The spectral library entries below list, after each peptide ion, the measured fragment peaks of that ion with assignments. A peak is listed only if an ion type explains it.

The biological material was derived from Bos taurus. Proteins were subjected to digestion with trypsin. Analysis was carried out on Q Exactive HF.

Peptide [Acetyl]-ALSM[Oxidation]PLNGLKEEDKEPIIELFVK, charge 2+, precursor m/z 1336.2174
[
mz 296.161 intensity 15 b3-18
mz 314.173 intensity 10 b3
mz 325.186 intensity 9 int. PLN
mz 393.247 intensity 9 y3
mz 443.193 intensity 12 b4-18
mz 506.334 intensity 13 y4
mz 635.373 intensity 9 y5
mz 748.456 intensity 6 y6
mz 958.597 intensity 15 y8
mz 1001.047 intensity 6 y17^2
mz 1106.109 intensity 24 y19^2
mz 1215.732 intensity 9 y10
mz 1304.214 intensity 100 prec-64^2
mz 1327.193 intensity 6 prec-18^2
mz 1327.713 intensity 12 prec-17^2
mz 1330.757 intensity 5 y11
mz 1392.705 intensity 6 b13-64
mz 1456.687 intensity 7 b13
mz 1588.845 intensity 9 y13
]
Reliability: 99%

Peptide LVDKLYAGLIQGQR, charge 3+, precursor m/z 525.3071
[
mz 136.076 intensity 13 imm Y
mz 175.119 intensity 23 y1
mz 185.164 intensity 59 a2
mz 213.159 intensity 19 b2
mz 301.175 intensity 11 y5^2
mz 360.199 intensity 60 y3
mz 430.742 intensity 6 b8^2
mz 470.247 intensity 12 y4-18
mz 471.231 intensity 25 y4-17
mz 488.257 intensity 100 y4
mz 601.341 intensity 57 y5
mz 714.416 intensity 6 y6
mz 771.441 intensity 17 y7
mz 842.483 intensity 16 y8
mz 860.490 intensity 31 b8
mz 973.568 intensity 22 b9
mz 1005.541 intensity 8 y9
]
Reliability: 99%

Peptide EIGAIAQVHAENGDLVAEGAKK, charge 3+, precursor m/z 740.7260
[
mz 215.139 intensity 100 a2
mz 225.124 intensity 16 b2-18
mz 242.150 intensity 8 int. IGA
mz 243.133 intensity 13 b2
mz 275.209 intensity 6 y2
mz 282.146 intensity 26 b3-18
mz 313.188 intensity 7 int. IAQ
mz 353.180 intensity 44 b4-18
mz 371.194 intensity 11 b4
mz 403.267 intensity 17 y4
mz 603.345 intensity 20 y6
mz 702.420 intensity 7 y7
mz 719.868 intensity 21 y14^2
mz 769.399 intensity 11 y15^2
mz 815.496 intensity 12 y8
mz 824.421 intensity 8 y16-18^2
mz 824.923 intensity 12 y16-17^2
mz 860.445 intensity 15 y17-17^2
mz 868.946 intensity 80 y17^2
mz 916.980 intensity 8 y18-17^2
mz 925.489 intensity 42 y18^2
mz 961.019 intensity 8 y19^2
mz 981.015 intensity 8 y20-17^2
mz 987.537 intensity 8 y10
mz 989.523 intensity 84 y20^2
mz 1101.585 intensity 11 y11
mz 1301.659 intensity 26 y13
mz 1438.729 intensity 19 y14
]
Reliability: 99%

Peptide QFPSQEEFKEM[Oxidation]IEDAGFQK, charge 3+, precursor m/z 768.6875
[
mz 185.092 intensity 13 int. PS
mz 216.096 intensity 7 int. SQ
mz 248.139 intensity 100 a2
mz 257.161 intensity 11 y2-18
mz 258.121 intensity 29 b2-18
mz 258.146 intensity 9 y2-17
mz 259.106 intensity 7 b2-17
mz 275.171 intensity 14 y2
mz 276.135 intensity 32 b2
mz 295.141 intensity 18 int. PSQ-18
mz 313.150 intensity 13 int. PSQ
mz 442.191 intensity 19 int. PSQE
mz 479.261 intensity 18 y4
mz 550.297 intensity 47 y5
mz 571.239 intensity 17 int. PSQEE
mz 656.313 intensity 13 y11^2
mz 665.324 intensity 26 y6
mz 676.977 intensity 36 y17^3
mz 690.296 intensity 8 b11-18^2
mz 718.303 intensity 9 int. PSQEEF
mz 729.851 intensity 15 y12^2
mz 762.682 intensity 25 prec-18^3
mz 794.367 intensity 39 y7
mz 828.355 intensity 12 b7-18
mz 849.887 intensity 9 y14-18^2
mz 858.893 intensity 12 y14^2
mz 907.447 intensity 16 y8
mz 913.920 intensity 7 y15-18^2
mz 914.418 intensity 12 y15-17^2
mz 922.926 intensity 7 y15^2
mz 957.429 intensity 11 y16-18^2
mz 966.434 intensity 20 y16^2
mz 966.938 intensity 27 y16^2+i
mz 982.962 intensity 42 y17-64^2
mz 990.483 intensity 12 y9-64
mz 1014.963 intensity 75 y17^2
mz 1054.492 intensity 8 y9
mz 1119.531 intensity 11 y10-64
mz 1183.533 intensity 17 y10
mz 1311.624 intensity 7 y11
mz 1458.705 intensity 8 y12
]
Reliability: 99%

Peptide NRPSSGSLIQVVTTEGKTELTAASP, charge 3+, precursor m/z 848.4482
[
mz 185.092 intensity 16 y2-18
mz 203.102 intensity 100 y2
mz 230.114 intensity 10 int. AAS
mz 242.150 intensity 10 int. IQ
mz 254.124 intensity 8 b2-17
mz 256.129 intensity 13 y3-18
mz 271.151 intensity 18 b2
mz 391.200 intensity 11 b8-18^2
mz 400.206 intensity 15 b8^2
mz 456.748 intensity 34 b9^2
mz 512.267 intensity 7 b10-17^2
mz 520.778 intensity 55 b10^2
mz 561.793 intensity 7 b11-17^2
mz 570.311 intensity 77 b11^2
mz 619.845 intensity 26 b12^2
mz 661.362 intensity 8 b13-18^2
mz 670.370 intensity 18 b13^2
mz 686.324 intensity 10 b7
mz 799.405 intensity 54 b8
mz 884.491 intensity 7 a9
mz 912.489 intensity 54 b9
mz 928.489 intensity 11 b18^2
mz 984.503 intensity 8 b19-17^2
mz 993.017 intensity 48 b19^2
mz 1040.547 intensity 52 b10
mz 1049.563 intensity 19 b20^2
mz 1091.083 intensity 27 b21-18^2
mz 1103.560 intensity 17 y11
mz 1111.622 intensity 9 a11
mz 1139.617 intensity 51 b11
mz 1210.685 intensity 8 a12
mz 1238.685 intensity 51 b12
mz 1339.729 intensity 14 b13
mz 1440.783 intensity 10 b14
mz 1569.827 intensity 19 b15
mz 1626.841 intensity 7 b16
]
Reliability: 99%

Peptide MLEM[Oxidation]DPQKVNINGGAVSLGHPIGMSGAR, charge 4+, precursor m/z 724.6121
[
mz 200.140 intensity 6 int. NI-28
mz 217.137 intensity 63 a2
mz 226.119 intensity 8 int. PQ
mz 228.134 intensity 6 int. NI
mz 229.093 intensity 5 int. NGG
mz 245.133 intensity 23 b2
mz 263.069 intensity 4 int. M[Oxidation]D
mz 300.130 intensity 9 int. NGGA
mz 354.213 intensity 7 int. PQK
mz 374.102 intensity 10 int. EM[Oxidation]D-18
mz 374.174 intensity 9 b3
mz 392.113 intensity 6 int. EM[Oxidation]D
mz 394.708 intensity 9 y8^2
mz 454.230 intensity 4 y9-18^2
mz 463.238 intensity 7 y9^2
mz 491.750 intensity 5 y10^2
mz 544.753 intensity 4 b9^2
mz 548.289 intensity 7 y11^2
mz 567.324 intensity 5 int. PQKVN
mz 578.273 intensity 17 y6
mz 591.807 intensity 16 y12^2
mz 636.230 intensity 12 b5
mz 641.344 intensity 13 y13^2
mz 676.852 intensity 10 y14^2
mz 679.024 intensity 5 y21^3
mz 679.356 intensity 10 y21^3+i
mz 691.356 intensity 6 y7
mz 703.343 intensity 5 b20^3
mz 705.365 intensity 10 y15^2
mz 733.880 intensity 29 y16^2
mz 754.068 intensity 13 y23^3
mz 754.403 intensity 20 y23^3+i
mz 782.390 intensity 7 y17-17^2
mz 788.408 intensity 100 y8
mz 790.901 intensity 34 y17^2
mz 838.941 intensity 5 y18-17^2
mz 841.415 intensity 5 y25^3
mz 847.437 intensity 9 y18^2
mz 861.349 intensity 10 b7
mz 884.434 intensity 9 y26^3
mz 895.959 intensity 4 y19-17^2
mz 904.470 intensity 13 y19^2
mz 925.466 intensity 14 y9
mz 953.992 intensity 9 y20^2
mz 982.491 intensity 25 y10
mz 989.453 intensity 6 b8
mz 1088.515 intensity 6 b9
mz 1095.568 intensity 11 y11
mz 1182.606 intensity 22 y12
mz 1202.559 intensity 11 b10
]
Reliability: 98%